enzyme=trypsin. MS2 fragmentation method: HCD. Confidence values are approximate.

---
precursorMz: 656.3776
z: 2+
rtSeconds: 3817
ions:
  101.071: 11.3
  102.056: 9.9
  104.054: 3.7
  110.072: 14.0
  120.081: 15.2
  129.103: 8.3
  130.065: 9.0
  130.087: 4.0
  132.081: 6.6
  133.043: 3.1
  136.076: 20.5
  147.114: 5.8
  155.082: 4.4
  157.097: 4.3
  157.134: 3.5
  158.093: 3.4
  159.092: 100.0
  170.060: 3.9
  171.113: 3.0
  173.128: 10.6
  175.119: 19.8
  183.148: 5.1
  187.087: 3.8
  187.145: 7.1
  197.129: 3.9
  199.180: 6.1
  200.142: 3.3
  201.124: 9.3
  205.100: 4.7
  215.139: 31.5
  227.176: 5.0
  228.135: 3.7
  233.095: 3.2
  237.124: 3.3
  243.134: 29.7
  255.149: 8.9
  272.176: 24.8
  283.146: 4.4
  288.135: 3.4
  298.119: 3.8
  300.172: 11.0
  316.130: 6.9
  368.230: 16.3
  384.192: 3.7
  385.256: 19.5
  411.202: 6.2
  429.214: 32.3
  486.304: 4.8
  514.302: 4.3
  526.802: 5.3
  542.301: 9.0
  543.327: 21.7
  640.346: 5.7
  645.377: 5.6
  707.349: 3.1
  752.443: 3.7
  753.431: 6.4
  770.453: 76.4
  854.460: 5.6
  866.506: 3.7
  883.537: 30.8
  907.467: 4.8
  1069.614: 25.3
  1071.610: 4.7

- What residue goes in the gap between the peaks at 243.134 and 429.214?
  Measured gap 186.080 versus residue mass 186.079: a match to tryptophan (W).

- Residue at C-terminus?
  It is arginine (R).

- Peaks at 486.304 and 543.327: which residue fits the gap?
  A gap of 57.023 fits glycine (G), residue mass 57.021.

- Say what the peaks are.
  imm(E): 102.06
y1-NH3: 158.09
imm(W): 159.09
y1: 175.12
internal LL-CO: 199.18
a2: 215.14
internal LL: 227.18
internal LN: 228.14
b2: 243.13
internal WL-CO: 272.18
internal EW-CO: 288.14
internal EW-H2O: 298.12
internal WL: 300.17
internal EW: 316.13
y3-NH3: 368.23
y3: 385.26
b3-H2O: 411.20
b3: 429.21
y4: 486.30
a4: 514.30
y9-NH3++: 526.80
b4: 542.30
y5: 543.33
y6-NH3: 640.35
y7-H2O: 752.44
y7-NH3: 753.43
y7: 770.45
y8-NH3: 866.51
y8: 883.54
y9: 1069.61

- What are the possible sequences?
  LEWLLNGTPLR, probability 99%

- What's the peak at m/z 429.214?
  That's b3 at m/z 429.214, in other words the first 3 residues (LEW), charge 1+.